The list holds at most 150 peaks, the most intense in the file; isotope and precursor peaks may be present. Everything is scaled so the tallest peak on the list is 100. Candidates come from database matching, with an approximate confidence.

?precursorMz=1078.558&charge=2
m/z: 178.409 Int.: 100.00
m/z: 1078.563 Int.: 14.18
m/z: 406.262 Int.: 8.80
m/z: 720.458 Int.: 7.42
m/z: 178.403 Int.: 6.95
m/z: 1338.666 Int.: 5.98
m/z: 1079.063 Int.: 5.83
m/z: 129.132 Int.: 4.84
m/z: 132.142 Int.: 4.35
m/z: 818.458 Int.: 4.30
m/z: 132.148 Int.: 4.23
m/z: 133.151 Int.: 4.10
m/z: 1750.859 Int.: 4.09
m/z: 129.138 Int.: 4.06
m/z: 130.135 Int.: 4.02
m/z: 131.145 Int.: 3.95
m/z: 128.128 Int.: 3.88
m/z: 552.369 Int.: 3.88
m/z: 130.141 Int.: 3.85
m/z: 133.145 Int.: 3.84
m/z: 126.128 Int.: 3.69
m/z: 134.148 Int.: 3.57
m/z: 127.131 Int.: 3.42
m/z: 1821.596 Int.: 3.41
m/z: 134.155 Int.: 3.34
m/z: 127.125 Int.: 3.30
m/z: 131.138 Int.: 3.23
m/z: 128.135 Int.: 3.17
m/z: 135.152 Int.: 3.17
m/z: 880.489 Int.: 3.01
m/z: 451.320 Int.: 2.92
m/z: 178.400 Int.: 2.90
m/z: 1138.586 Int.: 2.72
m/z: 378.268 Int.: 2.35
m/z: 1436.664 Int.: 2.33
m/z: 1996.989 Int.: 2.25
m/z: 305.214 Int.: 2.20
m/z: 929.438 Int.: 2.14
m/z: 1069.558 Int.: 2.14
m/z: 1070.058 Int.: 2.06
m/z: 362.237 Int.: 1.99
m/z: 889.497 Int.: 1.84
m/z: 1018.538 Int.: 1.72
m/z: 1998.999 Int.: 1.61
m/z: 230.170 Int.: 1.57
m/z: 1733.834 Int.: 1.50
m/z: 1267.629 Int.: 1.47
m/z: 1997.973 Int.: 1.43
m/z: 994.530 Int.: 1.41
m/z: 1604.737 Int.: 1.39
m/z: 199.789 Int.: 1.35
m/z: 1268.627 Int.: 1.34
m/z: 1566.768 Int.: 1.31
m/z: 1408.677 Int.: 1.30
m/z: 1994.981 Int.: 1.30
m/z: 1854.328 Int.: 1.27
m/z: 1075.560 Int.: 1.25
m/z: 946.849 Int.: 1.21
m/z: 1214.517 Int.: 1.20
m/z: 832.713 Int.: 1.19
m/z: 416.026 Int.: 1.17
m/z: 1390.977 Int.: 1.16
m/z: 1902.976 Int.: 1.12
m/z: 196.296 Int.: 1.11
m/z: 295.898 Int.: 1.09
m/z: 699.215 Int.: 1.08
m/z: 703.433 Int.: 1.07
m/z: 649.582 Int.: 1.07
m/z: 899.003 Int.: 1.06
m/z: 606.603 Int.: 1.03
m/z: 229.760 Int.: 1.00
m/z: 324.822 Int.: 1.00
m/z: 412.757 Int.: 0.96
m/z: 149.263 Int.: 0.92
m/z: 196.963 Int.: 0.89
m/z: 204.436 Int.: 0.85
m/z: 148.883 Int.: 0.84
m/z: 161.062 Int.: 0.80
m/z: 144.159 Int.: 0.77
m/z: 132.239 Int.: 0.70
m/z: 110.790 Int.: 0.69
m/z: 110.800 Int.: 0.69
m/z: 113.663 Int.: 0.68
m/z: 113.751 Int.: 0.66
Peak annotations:
y1	451.320
y2	552.369
y4	720.458
y5	880.489
y6	994.530
y8	1138.586
y9	1267.629
y10	1338.666
y12	1566.768
y14	1750.859
b1	406.262
b4	703.433
b5	818.458
b6	889.497
b7	1018.538
b8	1075.560
b11	1436.664
y14-NH3	1733.834
a1	378.268
a11	1408.677
p-H2O++	1069.558
p++	1078.563
tag ion	305.214
reporter	126.128
reporter	127.125
reporter	127.131
reporter	128.128
reporter	128.135
reporter	129.132
reporter	129.138
reporter	130.135
reporter	130.141
reporter	131.138
reporter	131.145
reporter	132.142
reporter	132.148
reporter	133.145
reporter	133.151
reporter	134.148
reporter	134.155
reporter	135.152
p-H2O++ iso1	1070.058
p++ iso1	1079.063
y9 iso1	1268.627
Proposed sequence: [+304.2071]-TPSLDAEGSNC[+57.0215]PATK[+304.2071] (prob. 99%)
Theoretical neutral mass: 2155.1076 Da
Intensity explained: 50%
Bond coverage: 12 of 14
From protein: Agrin (AGRN, O00468)
Protein positions: 1118-1132
Precursor neutral mass: 2155.101 Da

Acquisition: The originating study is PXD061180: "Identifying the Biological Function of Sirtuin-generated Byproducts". Organism(s): Homo sapiens. Sample details: strain: HCT116; material: cell lysate; extract: soluble fraction after 48-58 °C heat gradient; multiplexed treatments: water control, O-acetyl-ADP-ribose, ADP-ribose, nicotinamide, NAD, AMP (1 mM each). enzyme=trypsin. Instrument: Orbitrap Fusion Lumos; fragmentation: HCD.